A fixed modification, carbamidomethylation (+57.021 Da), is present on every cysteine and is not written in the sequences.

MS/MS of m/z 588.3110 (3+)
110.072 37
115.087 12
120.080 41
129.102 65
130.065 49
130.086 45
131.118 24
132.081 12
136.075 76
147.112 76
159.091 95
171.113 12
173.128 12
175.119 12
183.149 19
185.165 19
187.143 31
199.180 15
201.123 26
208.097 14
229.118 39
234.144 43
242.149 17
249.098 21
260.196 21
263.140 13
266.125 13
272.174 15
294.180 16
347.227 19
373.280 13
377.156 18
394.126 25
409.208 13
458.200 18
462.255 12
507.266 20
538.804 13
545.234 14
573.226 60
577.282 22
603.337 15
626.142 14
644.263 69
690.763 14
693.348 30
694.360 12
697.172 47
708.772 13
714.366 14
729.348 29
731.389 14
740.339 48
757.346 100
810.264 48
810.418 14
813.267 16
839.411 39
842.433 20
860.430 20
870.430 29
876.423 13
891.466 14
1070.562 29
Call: LQQHWPLEQDDLLK
Probability correct: 99%
Other candidates: none close
PTMs: none
Precursor error: +3.5 ppm
Precursor neutral mass: 1761.911 Da
Order not shown by the fragments: L1-Q2, Q3-H4, P6-L7
Annotated peaks:
110.072 37 imm. H
115.087 12 none
120.080 41 none
129.102 65 y_1-18
130.065 49 none
130.086 45 y_1-17
131.118 24 none
132.081 12 none
136.075 76 none
147.112 76 y_1
159.091 95 imm. W
171.113 12 none
173.128 12 none
175.119 12 none
183.149 19 none
185.165 19 none
187.143 31 y_3^2
199.180 15 none
201.123 26 none
208.097 14 none
229.118 39 none
234.144 43 none
242.149 17 b_2
249.098 21 none
260.196 21 y_2
263.140 13 none
266.125 13 none
272.174 15 none
294.180 16 none
347.227 19 none
373.280 13 y_3
377.156 18 none
394.126 25 none
409.208 13 none
458.200 18 none
462.255 12 none
507.266 20 b_4
538.804 13 none
545.234 14 none
573.226 60 none
577.282 22 none
603.337 15 y_5
626.142 14 none
644.263 69 none
690.763 14 none
693.348 30 b_5
694.360 12 none
697.172 47 none
708.772 13 none
714.366 14 y_6-17
729.348 29 none
731.389 14 y_6
740.339 48 none
757.346 100 none
810.264 48 none
810.418 14 none
813.267 16 none
839.411 39 none
842.433 20 none
860.430 20 y_7
870.430 29 none
876.423 13 none
891.466 14 none
1070.562 29 y_9

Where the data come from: Protease used: trypsin. The instrument in this experiment was Q Exactive; ions were fragmented by HCD.